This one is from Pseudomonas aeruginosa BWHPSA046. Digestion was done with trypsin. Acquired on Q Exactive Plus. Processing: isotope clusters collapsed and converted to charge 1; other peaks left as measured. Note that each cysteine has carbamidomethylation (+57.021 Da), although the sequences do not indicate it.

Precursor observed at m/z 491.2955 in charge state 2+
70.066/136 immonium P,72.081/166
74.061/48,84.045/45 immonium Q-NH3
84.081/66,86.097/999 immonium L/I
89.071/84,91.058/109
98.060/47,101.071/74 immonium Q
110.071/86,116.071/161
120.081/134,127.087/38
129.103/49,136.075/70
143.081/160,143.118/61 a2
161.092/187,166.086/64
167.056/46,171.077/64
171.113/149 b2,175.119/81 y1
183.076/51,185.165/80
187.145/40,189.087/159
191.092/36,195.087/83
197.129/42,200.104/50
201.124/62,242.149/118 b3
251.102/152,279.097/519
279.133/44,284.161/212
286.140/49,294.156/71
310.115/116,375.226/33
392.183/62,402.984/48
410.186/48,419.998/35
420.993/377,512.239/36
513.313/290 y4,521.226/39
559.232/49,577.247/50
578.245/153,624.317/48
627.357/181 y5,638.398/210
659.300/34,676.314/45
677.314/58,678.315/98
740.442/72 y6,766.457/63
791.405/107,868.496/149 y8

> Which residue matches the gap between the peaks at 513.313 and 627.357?
Gap 114.044: asparagine (N), residue mass 114.043.

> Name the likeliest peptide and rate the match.
LGALNPQIR 0.99

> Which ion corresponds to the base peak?
At m/z 86.097: immonium L/I, corresponding to the immonium ion of leucine or isoleucine.

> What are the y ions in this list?
y1, y4, y5, y6 and y8.

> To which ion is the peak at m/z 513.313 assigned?
At m/z 513.313 the ion is y4, which denotes the last 4 residues (PQIR), charge 1+.